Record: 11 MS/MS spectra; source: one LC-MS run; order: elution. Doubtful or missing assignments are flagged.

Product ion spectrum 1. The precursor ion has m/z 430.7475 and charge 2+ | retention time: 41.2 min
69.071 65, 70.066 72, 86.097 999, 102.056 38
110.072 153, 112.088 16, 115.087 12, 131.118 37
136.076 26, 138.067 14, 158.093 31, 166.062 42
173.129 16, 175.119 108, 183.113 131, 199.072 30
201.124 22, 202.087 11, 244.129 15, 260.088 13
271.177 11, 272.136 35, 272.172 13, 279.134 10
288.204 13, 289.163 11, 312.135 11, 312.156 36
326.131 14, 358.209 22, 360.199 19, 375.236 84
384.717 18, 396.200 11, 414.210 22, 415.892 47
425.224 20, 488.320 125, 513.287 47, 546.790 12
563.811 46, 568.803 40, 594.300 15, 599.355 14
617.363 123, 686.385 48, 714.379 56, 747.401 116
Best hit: [+43.0058]-ISEISLR
Probability correct: 0.30
Runners-up: none of these 0.70
Neutral mass: 859.480 Da
What each peak is:
- 175.119: y1
- 288.204: y2
- 375.236: y3
- 488.320: y4
- 617.363: y5
- 244.129: b2
- 158.093: y1-NH3
- 271.177: y2-NH3
- 358.209: y3-NH3
- 599.355: y5-H2O
- 173.129: int IS-CO
- 183.113: int IS-H2O
- 201.124: int IS
- 86.097: Imm-L/I
- 102.056: Imm-E
- 112.088: Imm-R-NH3

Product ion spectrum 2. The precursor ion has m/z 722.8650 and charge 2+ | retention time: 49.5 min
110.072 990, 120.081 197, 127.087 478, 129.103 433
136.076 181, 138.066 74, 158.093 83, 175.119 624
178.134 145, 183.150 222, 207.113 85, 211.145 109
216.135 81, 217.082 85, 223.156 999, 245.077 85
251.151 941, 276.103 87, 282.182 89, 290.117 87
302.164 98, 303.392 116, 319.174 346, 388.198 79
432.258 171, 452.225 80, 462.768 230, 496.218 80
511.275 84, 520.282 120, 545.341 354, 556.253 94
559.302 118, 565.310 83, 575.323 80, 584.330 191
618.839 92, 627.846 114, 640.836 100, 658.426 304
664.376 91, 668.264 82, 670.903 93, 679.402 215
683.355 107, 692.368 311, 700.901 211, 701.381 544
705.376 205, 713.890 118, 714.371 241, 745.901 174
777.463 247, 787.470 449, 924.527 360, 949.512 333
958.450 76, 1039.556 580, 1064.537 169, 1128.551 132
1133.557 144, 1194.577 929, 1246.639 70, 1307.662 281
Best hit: no reliable match
Neutral mass: 1443.715 Da

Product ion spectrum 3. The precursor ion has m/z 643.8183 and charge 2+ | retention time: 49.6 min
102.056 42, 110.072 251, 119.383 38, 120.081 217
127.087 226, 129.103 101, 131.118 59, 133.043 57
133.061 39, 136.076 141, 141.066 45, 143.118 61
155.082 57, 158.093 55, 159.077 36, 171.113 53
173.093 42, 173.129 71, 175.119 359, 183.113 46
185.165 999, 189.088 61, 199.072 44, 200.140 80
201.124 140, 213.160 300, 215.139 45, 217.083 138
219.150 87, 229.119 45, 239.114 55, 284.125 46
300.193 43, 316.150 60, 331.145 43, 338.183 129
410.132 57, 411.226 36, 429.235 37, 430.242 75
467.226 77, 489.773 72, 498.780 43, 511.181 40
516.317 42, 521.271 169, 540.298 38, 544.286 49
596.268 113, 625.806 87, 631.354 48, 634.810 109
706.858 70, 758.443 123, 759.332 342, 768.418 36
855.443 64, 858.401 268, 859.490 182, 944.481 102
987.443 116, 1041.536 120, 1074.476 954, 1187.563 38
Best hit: VISEVYEEYR
Probability correct: 0.99
Chemical formula: C58H87N13O20
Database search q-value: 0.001
Taxon: Methanococcus maripaludis
Neutral mass: 1285.622 Da
What each peak is:
- 175.119: y1
- 338.183: y2
- 467.226: y3
- 596.268: y4
- 759.332: y5
- 858.401: y6
- 987.443: y7
- 1074.476: y8
- 1187.563: y9
- 213.160: b2
- 300.193: b3
- 429.235: b4
- 158.093: y1-NH3
- 411.226: b4-H2O
- 185.165: a2
- 634.810: precursor-H2O++
- 173.129: int IS-CO
- 183.113: int IS-H2O
- 189.088: int SE-CO
- 199.072: int SE-H2O
- 201.124: int IS
- 217.083: int SE
- 229.119: int EV
- 316.150: int SEV
- 102.056: Imm-E
- 136.076: Imm-Y

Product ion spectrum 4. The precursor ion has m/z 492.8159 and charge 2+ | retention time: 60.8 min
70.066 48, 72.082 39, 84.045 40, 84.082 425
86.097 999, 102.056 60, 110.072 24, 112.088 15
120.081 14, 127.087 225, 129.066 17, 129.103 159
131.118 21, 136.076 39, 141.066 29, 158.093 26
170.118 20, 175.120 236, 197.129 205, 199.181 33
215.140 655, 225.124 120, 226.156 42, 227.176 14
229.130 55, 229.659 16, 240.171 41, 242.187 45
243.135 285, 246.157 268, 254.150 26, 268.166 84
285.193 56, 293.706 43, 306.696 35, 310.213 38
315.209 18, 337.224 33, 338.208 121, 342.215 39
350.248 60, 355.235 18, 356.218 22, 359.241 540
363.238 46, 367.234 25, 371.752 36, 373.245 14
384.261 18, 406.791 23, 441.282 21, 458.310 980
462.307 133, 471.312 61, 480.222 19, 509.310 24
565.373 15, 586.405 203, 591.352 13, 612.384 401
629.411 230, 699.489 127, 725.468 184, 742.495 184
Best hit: ELLK[+43.0058]VLAR
Probability correct: 0.90
Chemical formula: C44H81N13O12
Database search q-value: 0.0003
Neutral mass: 983.617 Da
What each peak is:
- 175.120: y1
- 246.157: y2
- 359.241: y3
- 458.310: y4
- 229.659: y4++
- 629.411: y5
- 315.209: y5++
- 742.495: y6
- 371.752: y6++
- 243.135: b2
- 356.218: b3
- 158.093: y1-NH3
- 229.130: y2-NH3
- 342.215: y3-NH3
- 441.282: y4-NH3
- 612.384: y5-NH3
- 306.696: y5-NH3++
- 725.468: y6-NH3
- 363.238: y6-NH3++
- 225.124: b2-H2O
- 338.208: b3-H2O
- 509.310: b4-H2O
- 102.056: a1
- 215.140: a2
- 199.181: int LL-CO
- 227.176: int LL
- 285.193: int LK[+43.0058]
- 384.261: int LK[+43.0058]V
- 72.082: Imm-V
- 84.045: Imm-E-H2O
- 86.097: Imm-L/I
- 112.088: Imm-R-NH3

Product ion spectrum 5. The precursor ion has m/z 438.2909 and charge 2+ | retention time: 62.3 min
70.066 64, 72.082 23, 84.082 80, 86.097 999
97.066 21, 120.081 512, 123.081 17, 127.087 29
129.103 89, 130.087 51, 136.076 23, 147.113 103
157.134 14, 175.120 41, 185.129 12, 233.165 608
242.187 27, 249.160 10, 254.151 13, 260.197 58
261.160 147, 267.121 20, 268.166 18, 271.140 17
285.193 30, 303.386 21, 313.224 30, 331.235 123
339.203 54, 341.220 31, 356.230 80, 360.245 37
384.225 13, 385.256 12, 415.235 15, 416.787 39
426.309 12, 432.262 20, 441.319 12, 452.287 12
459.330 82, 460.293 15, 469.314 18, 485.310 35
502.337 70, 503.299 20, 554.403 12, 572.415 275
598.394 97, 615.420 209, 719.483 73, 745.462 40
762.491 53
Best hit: LFLK[+43.0058]ALK
Probability correct: 0.90
Chemical formula: C43H74N10O9
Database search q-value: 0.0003
Neutral mass: 874.567 Da
What each peak is:
- 147.113: y1
- 260.197: y2
- 331.235: y3
- 502.337: y4
- 615.420: y5
- 762.491: y6
- 261.160: b2
- 129.103: y1-H2O
- 130.087: y1-NH3
- 242.187: y2-H2O
- 313.224: y3-H2O
- 485.310: y4-NH3
- 598.394: y5-NH3
- 745.462: y6-NH3
- 356.230: b3-H2O
- 233.165: a2
- 157.134: int AL-CO
- 185.129: int AL
- 285.193: int LK[+43.0058]
- 432.262: int FLK[+43.0058]
- 469.314: int LK[+43.0058]AL
- 503.299: int FLK[+43.0058]A
- 84.082: Imm-K-NH3
- 86.097: Imm-L/I
- 120.081: Imm-F

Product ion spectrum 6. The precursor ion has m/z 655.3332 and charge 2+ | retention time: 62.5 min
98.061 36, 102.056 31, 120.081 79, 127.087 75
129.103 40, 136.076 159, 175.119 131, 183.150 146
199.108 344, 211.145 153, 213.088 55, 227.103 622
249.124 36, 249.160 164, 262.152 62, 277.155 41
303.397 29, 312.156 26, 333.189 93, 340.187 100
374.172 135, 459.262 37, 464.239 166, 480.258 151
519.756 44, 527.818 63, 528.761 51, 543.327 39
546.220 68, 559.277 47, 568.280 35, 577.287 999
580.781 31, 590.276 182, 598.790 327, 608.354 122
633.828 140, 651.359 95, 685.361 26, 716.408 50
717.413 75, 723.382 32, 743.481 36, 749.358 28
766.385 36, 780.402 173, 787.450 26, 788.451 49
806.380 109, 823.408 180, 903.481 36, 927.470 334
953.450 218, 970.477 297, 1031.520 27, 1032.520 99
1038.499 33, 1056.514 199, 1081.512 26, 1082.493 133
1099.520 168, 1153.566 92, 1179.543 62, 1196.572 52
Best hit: IPEFGDK[+43.0058]FASR
Probability correct: 0.90
Chemical formula: C59H88N16O18
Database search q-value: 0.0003
Neutral mass: 1308.652 Da
What each peak is:
- 175.119: y1
- 262.152: y2
- 333.189: y3
- 480.258: y4
- 651.359: y5
- 766.385: y6
- 823.408: y7
- 970.477: y8
- 1099.520: y9
- 1196.572: y10
- 598.790: y10++
- 211.145: b2
- 340.187: b3
- 568.280: b10++
- 749.358: y6-NH3
- 806.380: y7-NH3
- 953.450: y8-NH3
- 1081.512: y9-H2O
- 1082.493: y9-NH3
- 1179.543: y10-NH3
- 590.276: y10-NH3++
- 183.150: a2
- 374.172: int PEF
- 546.220: int PEFGD
- 102.056: Imm-E
- 120.081: Imm-F

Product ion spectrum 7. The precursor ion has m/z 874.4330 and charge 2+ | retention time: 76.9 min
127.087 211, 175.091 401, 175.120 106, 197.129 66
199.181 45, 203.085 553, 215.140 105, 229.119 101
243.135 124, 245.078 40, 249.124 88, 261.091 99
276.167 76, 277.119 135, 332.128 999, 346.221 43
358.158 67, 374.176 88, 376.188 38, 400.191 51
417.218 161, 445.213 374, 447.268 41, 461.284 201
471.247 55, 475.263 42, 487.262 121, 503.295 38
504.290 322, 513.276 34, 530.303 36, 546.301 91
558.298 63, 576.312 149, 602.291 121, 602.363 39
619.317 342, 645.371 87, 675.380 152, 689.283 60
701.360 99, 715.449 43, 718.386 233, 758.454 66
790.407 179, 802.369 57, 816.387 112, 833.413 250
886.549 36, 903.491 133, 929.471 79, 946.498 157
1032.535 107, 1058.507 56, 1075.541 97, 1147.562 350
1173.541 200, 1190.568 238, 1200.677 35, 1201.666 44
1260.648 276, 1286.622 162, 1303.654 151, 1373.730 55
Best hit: unidentified
Neutral mass: 1746.851 Da

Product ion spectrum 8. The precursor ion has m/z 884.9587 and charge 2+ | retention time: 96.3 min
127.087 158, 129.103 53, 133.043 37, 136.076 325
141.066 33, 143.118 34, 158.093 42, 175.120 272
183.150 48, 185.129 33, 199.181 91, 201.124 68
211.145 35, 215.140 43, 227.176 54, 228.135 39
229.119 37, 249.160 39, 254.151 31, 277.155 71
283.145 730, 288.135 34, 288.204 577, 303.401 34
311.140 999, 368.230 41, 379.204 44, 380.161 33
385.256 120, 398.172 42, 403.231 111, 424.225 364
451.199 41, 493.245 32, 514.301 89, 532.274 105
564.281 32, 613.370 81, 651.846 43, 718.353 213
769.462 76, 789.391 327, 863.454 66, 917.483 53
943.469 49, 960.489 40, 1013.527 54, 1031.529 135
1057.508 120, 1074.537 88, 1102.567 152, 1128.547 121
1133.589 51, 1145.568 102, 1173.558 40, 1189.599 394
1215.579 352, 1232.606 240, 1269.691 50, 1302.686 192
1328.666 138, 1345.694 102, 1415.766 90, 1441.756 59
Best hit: FYLLSANK[+43.0058]AWEDLR
Probability correct: 0.90
Chemical formula: C82H121N21O23
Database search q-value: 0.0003
Taxon: Methanococcus maripaludis
Neutral mass: 1767.903 Da
What each peak is:
- 175.120: y1
- 288.204: y2
- 403.231: y3
- 532.274: y4
- 718.353: y5
- 789.391: y6
- 960.489: y7
- 1074.537: y8
- 1145.568: y9
- 1232.606: y10
- 1345.694: y11
- 311.140: b2
- 424.225: b3
- 158.093: y1-NH3
- 943.469: y7-NH3
- 1057.508: y8-NH3
- 1128.547: y9-NH3
- 564.281: y9-H2O++
- 1215.579: y10-NH3
- 1328.666: y11-NH3
- 1441.756: y12-NH3
- 283.145: a2
- 199.181: int LL-CO
- 201.124: int LS
- 227.176: int LL
- 229.119: int DL
- 249.160: int YL-CO
- 277.155: int YL
- 136.076: Imm-Y

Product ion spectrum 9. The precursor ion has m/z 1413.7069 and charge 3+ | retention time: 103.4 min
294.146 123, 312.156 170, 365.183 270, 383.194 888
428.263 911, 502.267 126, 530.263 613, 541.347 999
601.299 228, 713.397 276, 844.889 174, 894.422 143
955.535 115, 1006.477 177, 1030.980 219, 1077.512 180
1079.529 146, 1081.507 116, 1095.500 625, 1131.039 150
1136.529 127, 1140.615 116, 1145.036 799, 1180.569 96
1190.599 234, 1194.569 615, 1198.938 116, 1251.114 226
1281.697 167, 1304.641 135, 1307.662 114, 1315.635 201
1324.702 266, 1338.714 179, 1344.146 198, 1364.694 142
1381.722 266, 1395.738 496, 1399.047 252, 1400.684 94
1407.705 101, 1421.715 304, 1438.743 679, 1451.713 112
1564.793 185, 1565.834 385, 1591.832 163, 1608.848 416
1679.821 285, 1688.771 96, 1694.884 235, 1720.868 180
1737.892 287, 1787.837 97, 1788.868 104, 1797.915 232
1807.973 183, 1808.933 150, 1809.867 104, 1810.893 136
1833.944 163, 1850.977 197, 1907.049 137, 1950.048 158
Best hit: YVFSNASAMRMESDVPLIVPEVNPEHFGM[+15.9949]LEVQKSNR at M+2
Probability correct: 0.50
Runners-up: none of these 0.50
Neutral mass: 4238.099 Da (M+2 peak)
What each peak is:
- 1324.702: y23++
- 1688.771: b15
- 844.889: b15++
- 1006.477: b18++
- 713.397: y6-H2O
- 955.535: y8-H2O
- 1307.662: y11-NH3
- 1315.635: b24-NH3++

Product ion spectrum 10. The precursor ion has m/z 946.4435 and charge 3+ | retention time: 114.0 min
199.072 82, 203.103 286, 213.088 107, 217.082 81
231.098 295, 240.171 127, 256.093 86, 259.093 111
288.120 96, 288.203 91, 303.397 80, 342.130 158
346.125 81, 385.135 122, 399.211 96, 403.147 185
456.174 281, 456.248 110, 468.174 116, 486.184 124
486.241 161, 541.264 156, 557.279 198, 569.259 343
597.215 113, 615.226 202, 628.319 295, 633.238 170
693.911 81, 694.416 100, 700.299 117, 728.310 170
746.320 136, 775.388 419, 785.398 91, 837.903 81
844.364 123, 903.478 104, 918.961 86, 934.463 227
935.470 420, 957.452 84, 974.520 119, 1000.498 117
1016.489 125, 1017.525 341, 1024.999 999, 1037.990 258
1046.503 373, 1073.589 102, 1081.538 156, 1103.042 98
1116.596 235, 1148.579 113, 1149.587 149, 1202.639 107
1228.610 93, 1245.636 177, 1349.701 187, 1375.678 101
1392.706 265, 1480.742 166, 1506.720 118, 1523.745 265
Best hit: no confident match
Neutral mass: 2836.309 Da

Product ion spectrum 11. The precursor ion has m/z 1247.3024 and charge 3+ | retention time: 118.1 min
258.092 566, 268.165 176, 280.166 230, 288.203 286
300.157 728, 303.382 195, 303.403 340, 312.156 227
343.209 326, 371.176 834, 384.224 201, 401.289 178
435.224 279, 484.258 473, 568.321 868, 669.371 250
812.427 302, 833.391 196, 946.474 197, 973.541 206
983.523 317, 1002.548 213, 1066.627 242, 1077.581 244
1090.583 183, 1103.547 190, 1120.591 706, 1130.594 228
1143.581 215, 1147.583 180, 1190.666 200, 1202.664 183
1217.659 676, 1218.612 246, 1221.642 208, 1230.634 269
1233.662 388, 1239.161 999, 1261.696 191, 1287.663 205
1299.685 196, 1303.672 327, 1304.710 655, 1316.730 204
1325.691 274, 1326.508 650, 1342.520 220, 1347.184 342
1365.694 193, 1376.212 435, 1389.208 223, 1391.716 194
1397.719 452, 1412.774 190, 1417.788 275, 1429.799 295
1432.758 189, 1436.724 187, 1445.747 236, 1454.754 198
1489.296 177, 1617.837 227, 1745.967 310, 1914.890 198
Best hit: LADYPC[+57.0215]LLTSEPVTATMMTNIIALHKE[+57.0215]TPGAPAR
Probability correct: 0.20
Runners-up: LADYPC[+57.0215]LLTSEPVTATMMTNIIALHK[+57.0215]ETPGAPAR 0.15; none of these 0.65
Same sequence; the site is what is uncertain.
Neutral mass: 3738.885 Da
What each peak is under the best match:
- 343.209: y3
- 568.321: y6
- 669.371: y7
- 983.523: y9
- 1120.591: y10
- 1233.662: y11
- 1304.710: y12
- 1417.788: y13
- 1745.967: y16
- 1090.583: y20++
- 1239.161: y23++
- 1303.672: y24++
- 1347.184: y25++
- 1397.719: y26++
- 1147.583: y31+++
- 300.157: b3
- 833.391: b7
- 946.474: b8
- 1103.547: y10-NH3
- 1230.634: y23-NH3++
- 1389.208: y26-NH3++
- 1445.747: y27-NH3++
- 258.092: int PC[+57.0215]
- 371.176: int PC[+57.0215]L
- 484.258: int PC[+57.0215]LL

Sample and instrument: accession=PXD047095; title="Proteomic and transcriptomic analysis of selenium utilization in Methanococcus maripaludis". The material is from Methanococcus maripaludis. Sample details: strain: JJ (DSM 2067); genome: CP026606; material: cells; medium: McSe medium. Proteolysis was carried out with trypsin. How were the spectra acquired? On Q Exactive, using HCD.